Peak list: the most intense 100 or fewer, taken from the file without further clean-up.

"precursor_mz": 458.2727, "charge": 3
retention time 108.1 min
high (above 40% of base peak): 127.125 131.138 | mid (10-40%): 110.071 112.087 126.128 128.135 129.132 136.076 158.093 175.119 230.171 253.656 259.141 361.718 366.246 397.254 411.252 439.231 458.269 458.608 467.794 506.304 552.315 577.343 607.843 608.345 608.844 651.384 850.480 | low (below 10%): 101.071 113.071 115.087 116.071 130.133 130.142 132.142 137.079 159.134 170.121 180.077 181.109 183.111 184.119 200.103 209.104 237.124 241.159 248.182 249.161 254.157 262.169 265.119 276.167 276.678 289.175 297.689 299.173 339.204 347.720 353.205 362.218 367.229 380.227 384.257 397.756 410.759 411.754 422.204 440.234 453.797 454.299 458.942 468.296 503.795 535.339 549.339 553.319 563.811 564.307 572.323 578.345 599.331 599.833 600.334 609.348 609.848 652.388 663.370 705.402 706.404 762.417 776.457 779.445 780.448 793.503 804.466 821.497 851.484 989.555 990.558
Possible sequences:
1. (tmt)-HRAQVIYTR | 99%
Modifications: a TMT 6/10/11-plex tag on the N-terminus
Matched intensity: 73%
Bond coverage: 8 of 8
Source protein: Small ribosomal subunit protein eS25 (Rps25, P62852)
Position in protein: 103-111
Order not fixed by the main ion series: none
Annotated peaks: 101.071: Q immonium; 110.071: H immonium; 112.087: R-NH3 immonium; 126.128: tag reporter; 127.125: tag reporter; 128.135: tag reporter; 129.132: tag reporter; 130.133: tag reporter; 130.142: tag reporter; 131.138: tag reporter; 132.142: tag reporter iso1; 136.076: Y immonium; 137.079: Y immonium iso1; 158.093: y1-NH3; 175.119: y1; 184.119: b1^2; 200.103: AQ internal; 230.171: whole tag; 237.124: YT-CO internal; 253.656: b2-NH3^2; 254.157: b2-NH3^2 iso1; 259.141: y2-NH3; 262.169: b2^2; 265.119: YT internal; 276.167: y2; 289.175: b3-NH3^2; 297.689: b3^2; 299.173: AQV internal; 353.205: b4-NH3^2; 361.718: b4^2; 362.218: b4^2 iso1; 367.229: b1; 411.252: b5^2; 411.754: b5^2 iso1; 422.204: y3-NH3; 439.231: y3; 440.234: y3 iso1; 467.794: b6^2; 468.296: b6^2 iso1; 503.795: y8^2; 506.304: b2-NH3; 552.315: y4; 553.319: y4 iso1; 577.343: b3-NH3; 578.345: b3-NH3 iso1; 651.384: y5; 652.388: y5 iso1; 705.402: b4-NH3; 706.404: b4-NH3 iso1; 762.417: y6-NH3; 779.445: y6; 780.448: y6 iso1; 793.503: a5; 804.466: b5-NH3; 821.497: b5; 850.480: y7; 851.484: y7 iso1; 989.555: y8-NH3; 990.558: y8-NH3 iso1

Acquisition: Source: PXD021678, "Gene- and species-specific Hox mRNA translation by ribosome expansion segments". The sample is from Mus musculus. Conditions of this sample: strain: C3H/10T1/2; material: cell lysate; extract: 4xS1m aptamer RNA pulldown, RNase A eluate. Cleavage enzyme: trypsin. The instrument was LTQ Orbitrap Elite, and the fragmentation method was HCD.